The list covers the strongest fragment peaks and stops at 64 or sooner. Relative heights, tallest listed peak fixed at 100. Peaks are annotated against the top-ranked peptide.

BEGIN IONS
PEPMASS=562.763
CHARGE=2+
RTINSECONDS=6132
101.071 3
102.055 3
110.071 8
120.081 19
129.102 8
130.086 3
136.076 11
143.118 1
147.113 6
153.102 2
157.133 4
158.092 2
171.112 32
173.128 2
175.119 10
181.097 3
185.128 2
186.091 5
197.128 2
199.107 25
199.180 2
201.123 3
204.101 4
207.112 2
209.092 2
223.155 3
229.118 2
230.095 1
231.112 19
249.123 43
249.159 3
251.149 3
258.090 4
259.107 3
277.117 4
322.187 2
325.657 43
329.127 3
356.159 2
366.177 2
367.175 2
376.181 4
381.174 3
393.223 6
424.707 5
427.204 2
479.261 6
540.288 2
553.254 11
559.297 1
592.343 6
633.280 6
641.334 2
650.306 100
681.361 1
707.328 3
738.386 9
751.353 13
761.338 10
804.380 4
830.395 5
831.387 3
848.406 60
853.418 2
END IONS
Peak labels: 102.06 [a1], 120.08 [imm. F], 158.09 [y1-NH3], 171.11 [internal PT-CO], 175.12 [y1], 181.10 [internal PT-H2O], 199.11 [internal PT], 230.10 [internal PC[Carbamidomethyl]-CO], 249.12 [a2], 258.09 [internal PC[Carbamidomethyl]], 259.11 [b2-H2O], 277.12 [b2], 322.19 [y2], 325.66 [y5^2], 329.13 [internal PC[Carbamidomethyl]A], 356.16 [b3-H2O], 367.18 [y6-H2O^2], 376.18 [y6^2], 393.22 [y3], 424.71 [y7^2], 553.25 [y4], 633.28 [y5-NH3], 650.31 [y5], 751.35 [y6], 830.40 [y7-H2O], 831.39 [y7-NH3], 848.41 [y7]
Best match: EFPTPC[Carbamidomethyl]AFR - 0.99
PTMs: carbamidomethylation on C6 | Chemical formula: C51H73N13O14S | Calculated monoisotopic mass: 1123.5121 Da | Intensity explained: 73% | Bond coverage: 7 of 8 | Order not fixed by the main ion series: E1-F2

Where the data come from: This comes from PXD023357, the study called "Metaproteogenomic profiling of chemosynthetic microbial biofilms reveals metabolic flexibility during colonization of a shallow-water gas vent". The sample: organism: microbial mat metagenome (Epsilon- and Gammaproteobacteria); material: filamentous microbial biofilm; setting: shallow-water marine gas vent, about 3 m depth; extract: total protein, Laemmli buffer and urea, in-gel trypsin digest; method: label-free nanoLC-MS/MS, C18, Q Exactive HF, data-dependent acquisition. Proteolysis: trypsin.